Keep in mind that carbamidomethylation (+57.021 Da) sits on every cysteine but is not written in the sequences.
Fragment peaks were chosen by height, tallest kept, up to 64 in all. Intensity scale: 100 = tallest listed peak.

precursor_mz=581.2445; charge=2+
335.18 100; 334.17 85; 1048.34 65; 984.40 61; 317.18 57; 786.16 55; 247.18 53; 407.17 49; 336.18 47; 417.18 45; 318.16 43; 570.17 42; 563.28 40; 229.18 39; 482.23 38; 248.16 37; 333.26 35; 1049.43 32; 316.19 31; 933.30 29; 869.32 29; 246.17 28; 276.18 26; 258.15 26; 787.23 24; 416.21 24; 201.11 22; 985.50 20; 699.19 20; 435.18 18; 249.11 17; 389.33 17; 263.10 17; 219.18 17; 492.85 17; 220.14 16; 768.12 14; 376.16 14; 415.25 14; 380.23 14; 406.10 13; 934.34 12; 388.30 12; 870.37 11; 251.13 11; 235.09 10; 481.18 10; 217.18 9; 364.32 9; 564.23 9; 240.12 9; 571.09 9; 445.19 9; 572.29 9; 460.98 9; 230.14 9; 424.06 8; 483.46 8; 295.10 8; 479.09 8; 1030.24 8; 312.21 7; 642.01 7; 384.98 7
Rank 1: IDM[Oxidation]SEYMEK
Probability correct: 80%
Next best: LDM[Oxidation]SEYMEK - 20%
The I/L forms fit the peaks equally well.
Neutral mass: 1160.474 Da
Fragment assignments (first sequence):
  276.18 y2
  407.17 y3
  570.17 y4
  699.19 y5
  786.16 y6
  933.30 y7
  1048.34 y8
  229.18 b2
  376.16 b3
  258.15 y2-H2O
  1030.24 y8-H2O
  445.19 b4-H2O
  201.11 a2
  435.18 a4
  571.09 y4 iso1
  787.23 y6 iso1
  934.34 y7 iso1
  1049.43 y8 iso1

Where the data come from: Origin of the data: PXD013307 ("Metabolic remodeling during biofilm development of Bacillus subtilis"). Organism of origin: Bacillus subtilis subsp. subtilis NCIB 3610 = ATCC 6051 = DSM 10. Sample details: strain: NCIB 3610; material: pellicle biofilm cells; time: 32 h. The proteins underwent trypsin digestion. The peptide ions were fragmented by HCD. Fragment masses are of low resolution, good to about 0.5 m/z.